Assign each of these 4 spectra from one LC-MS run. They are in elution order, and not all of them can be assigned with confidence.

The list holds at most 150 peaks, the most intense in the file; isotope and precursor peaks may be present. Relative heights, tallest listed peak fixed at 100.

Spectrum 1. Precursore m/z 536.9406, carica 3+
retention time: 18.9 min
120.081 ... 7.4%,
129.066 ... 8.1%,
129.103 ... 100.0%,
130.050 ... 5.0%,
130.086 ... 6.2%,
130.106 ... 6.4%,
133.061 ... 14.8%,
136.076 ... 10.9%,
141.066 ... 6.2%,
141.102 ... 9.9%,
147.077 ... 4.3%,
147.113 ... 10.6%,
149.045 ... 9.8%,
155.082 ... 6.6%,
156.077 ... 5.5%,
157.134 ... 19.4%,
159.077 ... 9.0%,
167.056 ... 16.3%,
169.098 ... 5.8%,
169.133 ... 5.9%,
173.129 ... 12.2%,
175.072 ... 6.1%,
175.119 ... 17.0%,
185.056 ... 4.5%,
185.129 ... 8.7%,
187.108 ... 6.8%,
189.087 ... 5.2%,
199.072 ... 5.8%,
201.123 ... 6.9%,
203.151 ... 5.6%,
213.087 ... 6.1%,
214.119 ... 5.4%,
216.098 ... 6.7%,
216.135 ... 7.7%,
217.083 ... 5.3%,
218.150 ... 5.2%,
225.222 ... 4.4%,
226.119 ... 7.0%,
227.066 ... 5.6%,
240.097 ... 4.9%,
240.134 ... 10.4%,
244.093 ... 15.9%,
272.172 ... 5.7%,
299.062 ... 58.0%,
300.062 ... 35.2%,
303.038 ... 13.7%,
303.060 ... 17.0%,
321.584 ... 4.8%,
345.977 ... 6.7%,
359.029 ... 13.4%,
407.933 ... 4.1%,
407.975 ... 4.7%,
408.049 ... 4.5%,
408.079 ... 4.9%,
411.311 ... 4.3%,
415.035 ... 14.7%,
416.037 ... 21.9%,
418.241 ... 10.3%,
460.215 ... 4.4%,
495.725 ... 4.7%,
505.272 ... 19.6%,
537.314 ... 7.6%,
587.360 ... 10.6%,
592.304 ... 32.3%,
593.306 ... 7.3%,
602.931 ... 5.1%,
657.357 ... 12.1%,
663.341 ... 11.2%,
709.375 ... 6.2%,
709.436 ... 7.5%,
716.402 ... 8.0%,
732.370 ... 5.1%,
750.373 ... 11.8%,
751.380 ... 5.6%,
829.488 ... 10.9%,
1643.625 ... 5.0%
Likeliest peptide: ALSKQEMASASSSQR(me2) - 0.80
Fragment matches:
157.13	a2
185.13	b2
203.15	y1
418.24	y3
505.27	y4
592.30	y5
593.31	y5 13C
657.36	b6
663.34	y6
732.37	y7-H2O
750.37	y7
751.38	y7 13C

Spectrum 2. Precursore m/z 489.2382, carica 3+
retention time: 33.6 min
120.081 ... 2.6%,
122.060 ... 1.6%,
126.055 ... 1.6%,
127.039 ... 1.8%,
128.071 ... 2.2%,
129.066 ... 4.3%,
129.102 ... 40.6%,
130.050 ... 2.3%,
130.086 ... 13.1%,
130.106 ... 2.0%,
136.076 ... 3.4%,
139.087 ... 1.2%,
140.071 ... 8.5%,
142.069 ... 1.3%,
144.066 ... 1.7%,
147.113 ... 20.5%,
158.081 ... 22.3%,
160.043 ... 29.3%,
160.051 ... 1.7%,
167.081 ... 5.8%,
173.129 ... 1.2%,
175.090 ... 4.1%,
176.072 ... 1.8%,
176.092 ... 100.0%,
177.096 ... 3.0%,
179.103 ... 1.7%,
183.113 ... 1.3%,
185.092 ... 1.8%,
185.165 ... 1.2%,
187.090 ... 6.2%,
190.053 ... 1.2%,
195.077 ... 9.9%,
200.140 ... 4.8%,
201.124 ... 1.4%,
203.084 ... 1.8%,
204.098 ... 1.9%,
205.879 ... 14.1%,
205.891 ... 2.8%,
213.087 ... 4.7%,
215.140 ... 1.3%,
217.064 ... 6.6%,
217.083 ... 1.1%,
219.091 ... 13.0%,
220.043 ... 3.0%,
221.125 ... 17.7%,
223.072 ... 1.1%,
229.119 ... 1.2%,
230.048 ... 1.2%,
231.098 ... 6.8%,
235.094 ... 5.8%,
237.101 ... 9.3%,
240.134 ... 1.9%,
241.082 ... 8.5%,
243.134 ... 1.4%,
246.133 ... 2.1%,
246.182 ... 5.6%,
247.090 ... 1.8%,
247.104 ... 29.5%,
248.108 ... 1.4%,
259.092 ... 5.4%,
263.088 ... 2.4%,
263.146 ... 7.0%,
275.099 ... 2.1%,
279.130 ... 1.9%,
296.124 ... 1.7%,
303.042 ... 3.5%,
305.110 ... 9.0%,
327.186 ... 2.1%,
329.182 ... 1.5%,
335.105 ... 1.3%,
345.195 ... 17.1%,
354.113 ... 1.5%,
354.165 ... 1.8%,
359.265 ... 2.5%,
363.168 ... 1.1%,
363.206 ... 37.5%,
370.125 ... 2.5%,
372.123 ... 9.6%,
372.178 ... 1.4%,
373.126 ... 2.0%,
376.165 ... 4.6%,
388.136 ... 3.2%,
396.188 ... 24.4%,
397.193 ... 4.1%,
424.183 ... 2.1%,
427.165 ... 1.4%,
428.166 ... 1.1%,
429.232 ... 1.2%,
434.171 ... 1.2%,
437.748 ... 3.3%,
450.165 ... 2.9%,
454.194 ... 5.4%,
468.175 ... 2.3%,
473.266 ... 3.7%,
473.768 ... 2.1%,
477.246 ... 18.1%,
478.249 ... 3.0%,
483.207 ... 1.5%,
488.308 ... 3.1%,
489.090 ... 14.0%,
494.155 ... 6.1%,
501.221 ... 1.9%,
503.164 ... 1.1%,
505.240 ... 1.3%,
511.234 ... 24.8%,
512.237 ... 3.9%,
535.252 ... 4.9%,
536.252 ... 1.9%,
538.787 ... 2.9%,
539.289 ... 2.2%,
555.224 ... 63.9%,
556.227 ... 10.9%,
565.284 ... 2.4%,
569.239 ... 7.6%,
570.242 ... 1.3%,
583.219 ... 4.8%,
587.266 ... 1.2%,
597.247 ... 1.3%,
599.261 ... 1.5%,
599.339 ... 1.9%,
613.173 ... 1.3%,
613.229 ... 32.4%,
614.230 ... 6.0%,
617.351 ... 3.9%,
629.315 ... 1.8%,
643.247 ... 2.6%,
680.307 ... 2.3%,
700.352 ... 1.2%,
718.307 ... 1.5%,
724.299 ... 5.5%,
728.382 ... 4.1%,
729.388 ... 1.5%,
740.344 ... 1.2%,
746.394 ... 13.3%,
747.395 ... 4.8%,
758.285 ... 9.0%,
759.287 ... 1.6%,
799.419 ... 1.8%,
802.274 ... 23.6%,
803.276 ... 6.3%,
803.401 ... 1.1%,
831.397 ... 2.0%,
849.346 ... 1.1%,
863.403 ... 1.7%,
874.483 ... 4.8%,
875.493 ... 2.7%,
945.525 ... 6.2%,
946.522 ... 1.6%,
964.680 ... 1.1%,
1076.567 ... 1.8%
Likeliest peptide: EEMMAKEEELVK - 0.90
Error: +6.0 ppm; Matched intensity: 19%; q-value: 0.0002
Fragment matches:
129.10	y1-H2O
130.09	y1-NH3
130.11	y1-H2O 13C
147.11	y1
231.10	a2
241.08	b2-H2O
246.18	y2
259.09	b2
359.27	y3
372.12	b3-H2O
373.13	b3-H2O 13C
429.23	y7-NH3 2+
437.75	y7 2+
473.27	y8 2+
473.77	y8 2+ 13C
503.16	b4-H2O
538.79	y9 2+
539.29	y9 2+ 13C
599.34	y5-H2O
617.35	y5
728.38	y6-H2O
729.39	y6-H2O 13C
746.39	y6
747.40	y6 13C
849.35	b7
874.48	y7
875.49	y7 13C
945.53	y8
946.52	y8 13C
1076.57	y9

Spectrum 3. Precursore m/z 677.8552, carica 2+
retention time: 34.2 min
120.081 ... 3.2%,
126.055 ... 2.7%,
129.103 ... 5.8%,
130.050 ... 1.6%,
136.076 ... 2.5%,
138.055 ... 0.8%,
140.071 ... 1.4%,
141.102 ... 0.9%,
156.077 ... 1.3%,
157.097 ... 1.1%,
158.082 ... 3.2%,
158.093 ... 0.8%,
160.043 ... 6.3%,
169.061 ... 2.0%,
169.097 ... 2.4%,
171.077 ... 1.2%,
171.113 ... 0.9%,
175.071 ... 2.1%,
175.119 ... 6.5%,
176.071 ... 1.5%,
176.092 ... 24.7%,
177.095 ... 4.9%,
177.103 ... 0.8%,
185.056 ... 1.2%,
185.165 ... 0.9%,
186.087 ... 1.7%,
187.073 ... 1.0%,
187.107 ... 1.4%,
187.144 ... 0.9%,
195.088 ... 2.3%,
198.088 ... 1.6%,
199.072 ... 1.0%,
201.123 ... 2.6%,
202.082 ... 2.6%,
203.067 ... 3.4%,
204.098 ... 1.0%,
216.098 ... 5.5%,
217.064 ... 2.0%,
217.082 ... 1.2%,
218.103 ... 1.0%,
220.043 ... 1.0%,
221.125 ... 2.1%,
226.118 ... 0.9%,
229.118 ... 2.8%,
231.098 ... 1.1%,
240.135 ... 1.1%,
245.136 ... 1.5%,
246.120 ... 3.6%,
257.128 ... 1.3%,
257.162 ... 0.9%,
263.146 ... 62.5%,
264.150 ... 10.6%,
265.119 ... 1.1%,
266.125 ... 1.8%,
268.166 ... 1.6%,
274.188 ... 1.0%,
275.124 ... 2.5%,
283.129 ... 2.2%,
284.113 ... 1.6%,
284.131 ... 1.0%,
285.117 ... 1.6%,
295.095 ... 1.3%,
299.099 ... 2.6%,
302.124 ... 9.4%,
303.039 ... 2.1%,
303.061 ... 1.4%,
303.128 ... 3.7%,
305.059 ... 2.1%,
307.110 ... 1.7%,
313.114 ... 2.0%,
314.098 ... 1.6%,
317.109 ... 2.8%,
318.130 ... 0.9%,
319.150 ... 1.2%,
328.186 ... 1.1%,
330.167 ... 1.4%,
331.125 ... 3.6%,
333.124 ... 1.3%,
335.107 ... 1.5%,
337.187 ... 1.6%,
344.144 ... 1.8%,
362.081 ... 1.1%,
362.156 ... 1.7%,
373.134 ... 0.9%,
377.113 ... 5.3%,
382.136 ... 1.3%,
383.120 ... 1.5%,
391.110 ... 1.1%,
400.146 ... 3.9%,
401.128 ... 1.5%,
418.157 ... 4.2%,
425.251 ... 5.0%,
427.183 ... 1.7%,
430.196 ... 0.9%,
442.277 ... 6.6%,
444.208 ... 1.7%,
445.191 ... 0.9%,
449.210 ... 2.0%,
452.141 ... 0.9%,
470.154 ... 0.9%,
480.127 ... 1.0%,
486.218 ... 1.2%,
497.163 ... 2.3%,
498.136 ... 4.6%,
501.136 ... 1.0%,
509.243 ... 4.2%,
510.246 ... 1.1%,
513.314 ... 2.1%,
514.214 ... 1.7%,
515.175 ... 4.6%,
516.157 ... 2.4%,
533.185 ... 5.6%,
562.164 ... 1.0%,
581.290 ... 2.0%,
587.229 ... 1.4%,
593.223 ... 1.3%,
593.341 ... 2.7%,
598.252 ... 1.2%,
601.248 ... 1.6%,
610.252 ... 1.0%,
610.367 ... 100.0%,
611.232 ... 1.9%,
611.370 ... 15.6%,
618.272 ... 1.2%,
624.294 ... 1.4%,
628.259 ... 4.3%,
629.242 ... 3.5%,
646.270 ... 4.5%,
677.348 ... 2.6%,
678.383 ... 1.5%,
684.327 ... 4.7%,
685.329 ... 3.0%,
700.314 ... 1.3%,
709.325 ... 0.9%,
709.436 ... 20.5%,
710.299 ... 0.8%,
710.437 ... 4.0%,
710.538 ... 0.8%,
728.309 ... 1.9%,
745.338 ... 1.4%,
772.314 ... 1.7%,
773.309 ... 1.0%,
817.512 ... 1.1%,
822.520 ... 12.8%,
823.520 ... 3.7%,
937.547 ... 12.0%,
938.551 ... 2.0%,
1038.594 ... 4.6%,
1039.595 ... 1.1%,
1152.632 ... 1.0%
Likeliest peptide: DSNTDLVPAPAVR - 0.99
Error: +5.2 ppm; Matched intensity: 52%; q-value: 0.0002
Fragment matches:
141.10	internal-PA-CO
158.09	y1-NH3
169.10	internal-PA
171.11	internal-AV
175.07	a2
175.12	y1
185.06	b2-H2O
198.09	internal-NT-H2O
199.07	internal-TD-H2O
201.12	internal-DL-CO
202.08	internal-SN
203.07	b2
216.10	internal-NT
217.08	internal-TD
229.12	internal-DL
240.14	internal-APA
257.16	y2-NH3
268.17	internal-VPA
274.19	y2
285.12	internal-SNT-H2O
299.10	b3-H2O
303.13	internal-SNT
313.11	internal-NTD-H2O
317.11	b3
328.19	internal-DLV
330.17	internal-TDL
331.13	internal-NTD
337.19	internal-PAPA
400.15	b4-H2O
401.13	b4-NH3
418.16	b4
425.25	y4-NH3
442.28	y4
444.21	internal-NTDL
513.31	y5
515.18	b5-H2O
516.16	b5-NH3
533.19	b5
593.34	y6-NH3
610.37	y6
611.37	y6 13C
618.27	a6
628.26	b6-H2O
629.24	b6-NH3
646.27	b6
709.44	y7
710.44	y7 13C
728.31	b7-NH3
745.34	b7
822.52	y8
823.52	y8 13C
937.55	y9
938.55	y9 13C
1038.59	y10
1039.60	y10 13C
1152.63	y11

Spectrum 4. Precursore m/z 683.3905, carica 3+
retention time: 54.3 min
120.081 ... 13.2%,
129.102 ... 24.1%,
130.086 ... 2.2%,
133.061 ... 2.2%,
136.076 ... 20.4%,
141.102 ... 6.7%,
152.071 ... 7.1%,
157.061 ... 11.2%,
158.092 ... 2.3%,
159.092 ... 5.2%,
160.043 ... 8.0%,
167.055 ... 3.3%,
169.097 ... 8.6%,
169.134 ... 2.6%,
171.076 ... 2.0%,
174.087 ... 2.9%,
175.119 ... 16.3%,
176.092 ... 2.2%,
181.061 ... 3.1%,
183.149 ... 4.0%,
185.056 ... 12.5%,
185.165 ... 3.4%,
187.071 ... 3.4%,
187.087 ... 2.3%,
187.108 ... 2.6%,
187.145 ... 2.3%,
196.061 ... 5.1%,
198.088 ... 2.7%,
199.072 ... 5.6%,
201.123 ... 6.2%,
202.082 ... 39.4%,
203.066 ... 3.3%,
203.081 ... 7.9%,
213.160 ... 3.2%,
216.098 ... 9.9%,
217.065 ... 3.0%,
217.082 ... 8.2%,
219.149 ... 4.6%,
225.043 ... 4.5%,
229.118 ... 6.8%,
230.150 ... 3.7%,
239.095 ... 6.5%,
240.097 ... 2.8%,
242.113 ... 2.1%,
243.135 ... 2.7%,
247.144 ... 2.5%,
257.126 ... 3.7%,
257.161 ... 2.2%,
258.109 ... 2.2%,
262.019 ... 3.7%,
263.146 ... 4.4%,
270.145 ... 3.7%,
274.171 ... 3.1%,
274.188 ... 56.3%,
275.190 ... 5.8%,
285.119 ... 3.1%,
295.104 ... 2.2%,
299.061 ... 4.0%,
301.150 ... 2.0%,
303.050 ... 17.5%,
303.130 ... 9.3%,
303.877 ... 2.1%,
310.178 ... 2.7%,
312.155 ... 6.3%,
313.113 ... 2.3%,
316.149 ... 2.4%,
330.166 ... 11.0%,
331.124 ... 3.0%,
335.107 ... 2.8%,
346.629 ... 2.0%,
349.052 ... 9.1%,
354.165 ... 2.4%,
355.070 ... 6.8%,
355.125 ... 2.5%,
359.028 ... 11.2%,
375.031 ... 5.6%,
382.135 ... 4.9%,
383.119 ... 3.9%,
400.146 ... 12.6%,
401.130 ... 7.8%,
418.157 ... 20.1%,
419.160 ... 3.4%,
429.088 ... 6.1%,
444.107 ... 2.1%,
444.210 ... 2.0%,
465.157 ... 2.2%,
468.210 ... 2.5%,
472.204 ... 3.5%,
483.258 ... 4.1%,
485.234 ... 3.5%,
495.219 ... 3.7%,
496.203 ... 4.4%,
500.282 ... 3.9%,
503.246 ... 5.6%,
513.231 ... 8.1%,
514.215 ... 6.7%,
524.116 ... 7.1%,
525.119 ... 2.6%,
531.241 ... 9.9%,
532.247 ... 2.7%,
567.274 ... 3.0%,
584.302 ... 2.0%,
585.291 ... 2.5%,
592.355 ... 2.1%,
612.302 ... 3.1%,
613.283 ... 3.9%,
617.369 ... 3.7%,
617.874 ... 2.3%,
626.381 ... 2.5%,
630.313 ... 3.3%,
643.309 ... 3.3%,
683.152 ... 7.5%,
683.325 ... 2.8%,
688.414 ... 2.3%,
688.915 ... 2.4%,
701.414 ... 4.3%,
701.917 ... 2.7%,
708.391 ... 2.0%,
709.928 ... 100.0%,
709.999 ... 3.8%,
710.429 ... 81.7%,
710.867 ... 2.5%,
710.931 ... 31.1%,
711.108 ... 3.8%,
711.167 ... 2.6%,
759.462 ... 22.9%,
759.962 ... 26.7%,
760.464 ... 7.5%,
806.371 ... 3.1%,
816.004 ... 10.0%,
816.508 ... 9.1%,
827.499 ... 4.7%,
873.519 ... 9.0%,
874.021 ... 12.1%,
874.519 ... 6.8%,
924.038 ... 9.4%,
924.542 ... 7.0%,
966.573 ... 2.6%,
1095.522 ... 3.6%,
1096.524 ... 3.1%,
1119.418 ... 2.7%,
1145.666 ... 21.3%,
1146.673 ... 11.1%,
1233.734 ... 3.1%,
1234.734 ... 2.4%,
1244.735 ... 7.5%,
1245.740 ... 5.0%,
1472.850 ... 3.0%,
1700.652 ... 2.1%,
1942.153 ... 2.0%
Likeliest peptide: SNTDLVPAPAVRILTPEVR - 0.99
Error: +3.5 ppm; Matched intensity: 62%; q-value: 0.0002
Fragment matches:
141.10	internal-PA-CO
158.09	y1-NH3
169.10	internal-PA
174.09	a2
175.12	y1
185.06	b2-NH3
185.17	internal-LV-CO
198.09	internal-NT-H2O
199.07	internal-TD-H2O
201.12	internal-DL-CO
202.08	b2
213.16	internal-LV
216.10	internal-NT
217.08	internal-TD
229.12	internal-DL
257.16	y2-NH3
274.19	y2
275.19	y2 13C
285.12	b3-H2O
303.13	b3
312.16	internal-TDL-H2O
313.11	internal-NTD-H2O
330.17	internal-TDL
331.12	internal-NTD
400.15	b4-H2O
401.13	b4-NH3
418.16	b4
419.16	b4 13C
444.21	internal-NTDL
483.26	y4-NH3
500.28	y4
503.25	a5
513.23	b5-H2O
514.22	b5-NH3
531.24	b5
532.25	b5 13C
584.30	y5-NH3
592.36	internal-PAPAVR
612.30	b6-H2O
613.28	b6-NH3
617.37	y11-NH3 2+
617.87	y11-NH3 2+ 13C
630.31	b6
701.41	y13-NH3 2+
701.92	y13-NH3 2+ 13C
709.93	y13 2+
710.43	y13 2+ 13C
710.93	y13 2+ 13C2
759.46	y14 2+
759.96	y14 2+ 13C
760.46	y14 2+ 13C2
816.00	y15 2+
816.51	y15 2+ 13C
827.50	y7
873.52	y16 2+
874.02	y16 2+ 13C
874.52	y16 2+ 13C2
924.04	y17 2+
924.54	y17 2+ 13C
966.57	y8-NH3
1233.73	y11-NH3
1234.73	y11-NH3 13C

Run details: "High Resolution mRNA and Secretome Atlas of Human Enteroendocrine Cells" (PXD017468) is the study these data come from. The analysed material came from Homo sapiens. Conditioned medium collected 24 h after 10 µM forskolin stimulation; 10 kDa filtrate peptides desalted by C18 and SCX STAGE tips; nano-LC on Poroshell C18 (95 min gradient), Orbitrap HF-X, data-dependent top-15 HCD. Sample details: material: organoid conditioned medium; treatment: forskolin; dose: 10 µM; time: 24 h secretion after 5 days differentiation; extract: 10 kDa filtrate, endogenous peptides. The proteins were cleaved with trypsin. Fragment ions were generated by HCD.